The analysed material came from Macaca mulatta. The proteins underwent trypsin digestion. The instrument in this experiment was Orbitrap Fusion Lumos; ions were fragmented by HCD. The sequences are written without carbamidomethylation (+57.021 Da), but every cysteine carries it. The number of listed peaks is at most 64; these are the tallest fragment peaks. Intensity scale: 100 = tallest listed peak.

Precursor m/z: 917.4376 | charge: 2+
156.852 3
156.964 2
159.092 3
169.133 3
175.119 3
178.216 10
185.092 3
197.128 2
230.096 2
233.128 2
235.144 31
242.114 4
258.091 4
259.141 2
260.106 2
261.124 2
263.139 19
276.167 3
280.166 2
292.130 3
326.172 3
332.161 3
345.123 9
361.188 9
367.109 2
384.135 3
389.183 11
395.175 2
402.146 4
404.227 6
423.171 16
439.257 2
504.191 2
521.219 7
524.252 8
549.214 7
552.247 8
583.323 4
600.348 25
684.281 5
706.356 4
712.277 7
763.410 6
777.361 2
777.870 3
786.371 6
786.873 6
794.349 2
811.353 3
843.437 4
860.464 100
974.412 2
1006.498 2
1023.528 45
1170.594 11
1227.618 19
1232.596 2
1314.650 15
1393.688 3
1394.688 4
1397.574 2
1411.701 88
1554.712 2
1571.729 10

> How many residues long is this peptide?
Residue count: 15.

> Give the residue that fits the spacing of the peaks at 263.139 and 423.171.
The peaks are 160.032 apart, matching cysteine (C) with carbamidomethylation with residue mass 160.031.

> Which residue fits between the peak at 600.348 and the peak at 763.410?
The match is tyrosine (Y): gap 163.062, residue mass 163.063.

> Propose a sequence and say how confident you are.
1. YVCPSGFYPYPVQTR [0.99]

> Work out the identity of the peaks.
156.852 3 ?
156.964 2 ?
159.092 3 ?
169.133 3 internal PV-CO
175.119 3 y1
178.216 10 ?
185.092 3 internal PS
197.128 2 internal PV
230.096 2 internal CP-CO
233.128 2 internal YP-CO
235.144 31 a2
242.114 4 internal PSG
258.091 4 internal CP
259.141 2 y2-NH3
260.106 2 internal VC
261.124 2 internal YP
263.139 19 b2
276.167 3 y2
280.166 2 ?
292.130 3 internal SGF
326.172 3 ?
332.161 3 ?
345.123 9 internal CPS
361.188 9 ?
367.109 2 ?
384.135 3 ?
389.183 11 internal PSGF
395.175 2 a3
402.146 4 internal CPSG
404.227 6 y3
423.171 16 b3
439.257 2 ?
504.191 2 ?
521.219 7 ?
524.252 8 ?
549.214 7 ?
552.247 8 internal PSGFY
583.323 4 y5-NH3
600.348 25 y5
684.281 5 ?
706.356 4 y12++
712.277 7 ?
763.410 6 y6
777.361 2 y13-H2O++
777.870 3 ?
786.371 6 y13++
786.873 6 y13++ isotope
794.349 2 ?
811.353 3 b7
843.437 4 y7-NH3
860.464 100 y7
974.412 2 b8
1006.498 2 y8-NH3
1023.528 45 y8
1170.594 11 y9
1227.618 19 y10
1232.596 2 ?
1314.650 15 y11
1393.688 3 y12-H2O
1394.688 4 y12-NH3
1397.574 2 ?
1411.701 88 y12
1554.712 2 y13-NH3
1571.729 10 y13

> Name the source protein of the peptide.
Complement C2 (C2, F6YJW2), residues 562 to 576 (not unique: other genes encoding it, 1).